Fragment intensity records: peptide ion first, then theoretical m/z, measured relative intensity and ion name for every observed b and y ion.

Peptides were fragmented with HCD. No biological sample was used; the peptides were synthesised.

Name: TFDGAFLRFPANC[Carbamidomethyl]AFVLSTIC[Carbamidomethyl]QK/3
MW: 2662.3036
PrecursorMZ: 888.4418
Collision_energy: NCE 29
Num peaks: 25
147.1128 19 y1+
249.1234 28 b2+
275.1714 14 y2+
364.1503 19 b3+
435.2020 64 y3+
492.2089 11 b5+
548.2861 28 y4+
649.3338 33 y5+
669.3355 11 b12++
736.3658 100 y6+
749.3508 22 b13++
784.8694 19 b14++
849.4499 100 y7+
878.4315 6 y15++
908.4625 36 b8+
948.5182 56 y8+
956.4821 17 y16++
1013.0240 11 y17++
1055.5309 33 b9+
1086.5582 28 y18++
1095.5867 42 y9+
1150.5875 25 y20++
1166.6238 25 y10+
1208.1011 44 y21++
1337.6637 17 b12+

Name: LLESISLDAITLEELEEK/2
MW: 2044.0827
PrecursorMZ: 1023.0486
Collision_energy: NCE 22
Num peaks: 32
147.1128 3 y1+
227.1754 16 b2+
276.1554 6 y2+
356.2180 12 b3+
405.1980 10 y3+
443.2500 17 b4+
518.2820 9 y4+
556.3341 20 b5+
643.3661 11 b6+
647.3246 12 y5+
756.4502 6 b7+
776.3672 21 y6+
871.4771 12 b8+
889.4513 16 y7+
909.9646 13 y16++
942.5142 12 b9+
966.5066 3 y17++
990.4990 60 y8+
1055.5983 12 b10+
1103.5830 30 y9+
1156.6460 5 b11+
1174.6201 26 y10+
1269.7301 3 b12+
1289.6471 62 y11+
1398.7726 3 b13+
1402.7312 27 y12+
1489.7632 100 y13+
1527.8152 2 b14+
1602.8473 10 y14+
1640.8993 2 b15+
1689.8793 13 y15+
1818.9219 6 y16+

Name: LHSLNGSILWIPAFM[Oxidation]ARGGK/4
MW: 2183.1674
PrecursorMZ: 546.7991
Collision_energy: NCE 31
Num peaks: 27
147.1128 2 y1+
251.1503 5 b2+
261.1557 2 y3+
317.5007 5 y9+++
338.1823 2 b3+
355.1850 2 b7++
391.7025 3 y7++
427.2211 3 y8++
451.2664 1 b4+
468.2691 1 b9++
475.7475 100 y9++
488.2939 2 y5+
532.2895 17 y10++
561.3087 1 b10++
565.3093 2 b5+
622.3307 4 b6+
625.3292 11 y11++
635.3293 3 y6+
681.8712 5 y12++
709.3628 14 b7+
738.4132 1 y13++
782.3978 6 y7+
822.4468 15 b8+
853.4349 5 y8+
935.5309 11 b9+
950.4877 23 y9+
1121.6102 4 b10+

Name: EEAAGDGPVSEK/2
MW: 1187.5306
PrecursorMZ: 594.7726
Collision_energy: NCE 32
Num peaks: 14
147.1128 10 y1+
259.0925 29 b2+
276.1554 6 y2+
330.1296 14 b3+
363.1874 35 y3+
401.1667 2 b4+
430.2114 5 y9++
559.3086 12 y5+
616.3301 58 y6+
731.3570 21 y7+
788.3785 100 y8+
859.4156 44 y9+
930.4527 45 y10+
1059.4952 2 y11+

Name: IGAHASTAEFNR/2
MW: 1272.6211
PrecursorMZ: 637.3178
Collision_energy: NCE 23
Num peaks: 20
171.1128 3 b2+
175.1190 7 y1+
289.1619 3 y2+
379.2088 46 b4+
436.2303 14 y3+
450.2459 54 b5+
516.7465 100 y9++
537.2780 14 b6+
552.2651 37 y10++
565.2729 8 y4+
580.7758 47 y11++
636.3100 14 y5+
709.3628 5 b8+
737.3577 16 y6+
824.3897 54 y7+
838.4053 10 b9+
895.4268 56 y8+
985.4738 3 b10+
1032.4857 4 y9+
1099.5167 2 b11+

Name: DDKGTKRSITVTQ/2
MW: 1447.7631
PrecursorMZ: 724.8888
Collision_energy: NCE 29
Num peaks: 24
147.0764 72 y1+
231.0612 1 b2+
248.1241 70 y2+
347.1925 5 y3+
359.1561 3 b3+
416.1776 4 b4+
448.2402 6 y4+
501.2724 5 b9++
517.2253 5 b5+
545.8144 6 y10++
551.7962 20 b10++
601.3304 79 b11++
609.8619 97 y11++
645.3203 2 b6+
651.8542 100 b12++
667.3754 38 y12++
801.4213 5 b7+
804.4574 6 y7+
932.5524 5 y8+
1001.5374 11 b9+
1033.6000 4 y9+
1090.6215 23 y10+
1102.5851 6 b10+
1201.6536 23 b11+

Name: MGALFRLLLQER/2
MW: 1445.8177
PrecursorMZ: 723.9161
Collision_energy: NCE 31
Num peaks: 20
175.1190 100 y1+
189.0692 16 b2+
260.1064 52 b3+
304.1616 11 y2+
373.1904 9 b4+
432.2201 15 y3+
464.2903 4 y7++
520.2588 4 b5+
537.8246 5 y8++
545.3042 20 y4+
572.3390 3 b10++
594.3666 4 y9++
658.3882 22 y5+
676.3599 16 b6+
771.4723 37 y6+
789.4440 6 b7+
902.5281 20 b8+
1015.6121 24 b9+
1143.6707 19 b10+
1272.7133 46 b11+

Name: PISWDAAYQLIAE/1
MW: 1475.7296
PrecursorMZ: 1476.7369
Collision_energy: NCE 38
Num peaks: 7
211.1441 81 b2+
219.0975 7 y2+
298.1761 100 b3+
484.2554 19 b4+
599.2824 76 b5+
670.3195 20 b6+
741.3566 22 b7+

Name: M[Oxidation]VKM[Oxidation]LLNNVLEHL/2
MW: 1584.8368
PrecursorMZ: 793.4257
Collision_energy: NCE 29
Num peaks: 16
247.1111 27 b2+
269.1608 100 y2+
375.2061 9 b3+
398.2034 36 y3+
488.7513 18 b8++
511.2875 36 y4+
538.2856 18 b9++
635.3255 9 b5+
670.3738 55 y11++
727.8784 55 b12++
748.4096 18 b6+
838.4418 27 y7+
951.5258 27 y8+
1064.6099 27 y9+
1211.6453 27 y10+
1317.6906 27 b11+

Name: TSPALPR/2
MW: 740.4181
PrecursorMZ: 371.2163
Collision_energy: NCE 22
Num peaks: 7
189.0870 10 b2+
272.1717 2 y2+
277.1765 100 y5++
320.6925 3 y6++
385.2558 4 y3+
456.2929 7 y4+
553.3456 35 y5+